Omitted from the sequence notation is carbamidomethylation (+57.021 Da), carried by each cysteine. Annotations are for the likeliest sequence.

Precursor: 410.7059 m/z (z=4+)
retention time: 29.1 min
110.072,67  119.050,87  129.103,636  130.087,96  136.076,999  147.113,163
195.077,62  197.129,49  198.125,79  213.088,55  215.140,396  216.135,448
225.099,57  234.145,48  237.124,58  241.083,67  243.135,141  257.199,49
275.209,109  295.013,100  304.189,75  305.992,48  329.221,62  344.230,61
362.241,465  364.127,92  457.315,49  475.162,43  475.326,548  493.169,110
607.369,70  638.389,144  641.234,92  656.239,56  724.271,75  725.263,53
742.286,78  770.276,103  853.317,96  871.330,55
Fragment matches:
| m/z | ion |
|---|---|
| 147.113 | y1 |
| 275.209 | y2 |
| 362.241 | y3 |
| 475.326 | y4 |
| 638.389 | y5 |
| 243.135 | b2 |
| 129.103 | y1-H2O |
| 130.087 | y1-NH3 |
| 257.199 | y2-H2O |
| 344.230 | y3-H2O |
| 457.315 | y4-H2O |
| 215.140 | a2 |
| 198.125 | internal SK-H2O |
| 216.135 | internal SK |
| 329.221 | internal ISK |
| 110.072 | imm(H) |
| 136.076 | imm(Y) |
Ranked matches:
1. LEEN[Deamidated]HYNTYISKK 0.55
2. LEENHYN[Deamidated]TYISKK 0.40
Organism: Homo sapiens
Observed mass: 1638.794 Da

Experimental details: Species sampled: Homo sapiens. The enzyme used for digestion was trypsin. The peptide ions were fragmented by HCD.